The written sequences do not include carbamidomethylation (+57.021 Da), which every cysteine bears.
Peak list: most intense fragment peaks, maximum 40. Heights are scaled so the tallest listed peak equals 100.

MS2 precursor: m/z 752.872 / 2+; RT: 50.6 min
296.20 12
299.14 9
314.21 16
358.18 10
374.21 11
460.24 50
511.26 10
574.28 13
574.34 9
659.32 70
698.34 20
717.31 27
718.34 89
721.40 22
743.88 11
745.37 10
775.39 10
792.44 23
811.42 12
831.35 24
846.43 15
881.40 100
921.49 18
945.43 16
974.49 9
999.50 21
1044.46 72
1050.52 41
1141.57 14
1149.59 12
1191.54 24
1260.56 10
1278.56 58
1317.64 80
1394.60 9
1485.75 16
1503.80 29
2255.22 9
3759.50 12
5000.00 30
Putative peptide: LISFYYGSNPSEK
P(correct): 0.99
PTMs: none | Chemical formula: C70H101N15O22 | Backbone bonds with an ion: 7 of 12 | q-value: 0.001 | Measured neutral mass: 1503.729 Da | Stretches of unproven order: G7-S8, P10-K13
Explained peaks:
  881.40 y8
  718.34 y7
  1044.46 y9
  1278.56 y11
  460.24 y4
  1191.54 y10
  314.21 b3
  574.28 y5
  296.20 b3-H2O
  511.26 internal-ISFY
  1260.56 y11-H2O
  299.14 internal-SNP

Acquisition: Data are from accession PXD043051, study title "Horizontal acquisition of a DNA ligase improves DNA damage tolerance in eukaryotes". organism=Adineta vaga. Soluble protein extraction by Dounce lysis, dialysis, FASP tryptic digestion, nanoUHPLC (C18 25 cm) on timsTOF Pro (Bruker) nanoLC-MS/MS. Sample conditions: material: whole animal soluble protein extract. The protease used was trypsin. Run on timsTOF Pro.